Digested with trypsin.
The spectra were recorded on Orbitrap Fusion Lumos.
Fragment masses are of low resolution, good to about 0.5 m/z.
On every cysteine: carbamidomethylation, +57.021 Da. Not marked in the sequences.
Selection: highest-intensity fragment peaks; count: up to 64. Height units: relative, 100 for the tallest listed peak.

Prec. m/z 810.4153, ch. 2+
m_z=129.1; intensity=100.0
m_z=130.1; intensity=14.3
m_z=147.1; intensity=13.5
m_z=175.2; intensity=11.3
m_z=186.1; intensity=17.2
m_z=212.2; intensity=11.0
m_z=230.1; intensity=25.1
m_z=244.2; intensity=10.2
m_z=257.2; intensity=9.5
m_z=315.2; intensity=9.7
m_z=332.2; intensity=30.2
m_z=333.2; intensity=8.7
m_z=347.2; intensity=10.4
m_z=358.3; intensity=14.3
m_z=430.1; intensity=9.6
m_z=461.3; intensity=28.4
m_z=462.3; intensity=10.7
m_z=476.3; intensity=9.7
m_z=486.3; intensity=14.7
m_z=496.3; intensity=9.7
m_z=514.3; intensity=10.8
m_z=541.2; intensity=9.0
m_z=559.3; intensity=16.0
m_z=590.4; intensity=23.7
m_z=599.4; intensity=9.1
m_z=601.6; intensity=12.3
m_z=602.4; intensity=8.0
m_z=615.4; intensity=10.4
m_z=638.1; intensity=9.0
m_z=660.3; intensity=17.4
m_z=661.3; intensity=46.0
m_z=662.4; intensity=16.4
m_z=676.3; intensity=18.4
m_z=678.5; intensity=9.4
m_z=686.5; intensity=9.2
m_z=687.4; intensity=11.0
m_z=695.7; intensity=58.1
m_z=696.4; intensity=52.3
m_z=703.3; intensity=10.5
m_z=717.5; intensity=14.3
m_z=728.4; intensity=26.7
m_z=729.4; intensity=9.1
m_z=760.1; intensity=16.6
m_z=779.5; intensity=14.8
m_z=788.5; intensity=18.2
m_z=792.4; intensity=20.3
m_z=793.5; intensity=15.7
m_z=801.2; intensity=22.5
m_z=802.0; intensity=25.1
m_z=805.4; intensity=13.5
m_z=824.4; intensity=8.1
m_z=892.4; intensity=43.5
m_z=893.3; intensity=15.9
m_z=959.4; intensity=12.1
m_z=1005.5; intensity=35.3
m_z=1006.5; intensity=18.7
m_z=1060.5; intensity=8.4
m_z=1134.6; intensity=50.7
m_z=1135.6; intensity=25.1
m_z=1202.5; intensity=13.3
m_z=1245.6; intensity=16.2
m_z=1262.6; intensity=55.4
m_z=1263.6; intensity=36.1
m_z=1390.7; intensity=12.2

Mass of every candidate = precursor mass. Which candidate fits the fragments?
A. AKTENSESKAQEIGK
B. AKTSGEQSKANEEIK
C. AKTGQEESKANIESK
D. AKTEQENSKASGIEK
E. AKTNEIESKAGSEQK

Answer: C

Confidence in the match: 98%
Fragment annotation: y1 at 147.1; y4 at 476.3; y5 at 590.4; y6 at 661.3; y9 at 1005.5; y10 at 1134.6; y11 at 1262.6; y12²⁺ at 660.3; b4 at 358.3; b5 at 486.3; b6 at 615.4; b9 at 959.4; y1-H2O at 129.1; y11-NH3 at 1245.6; y6 M+1 at 662.4; y9 M+1 at 1006.5; y10 M+1 at 1135.6; y11 M+1 at 1263.6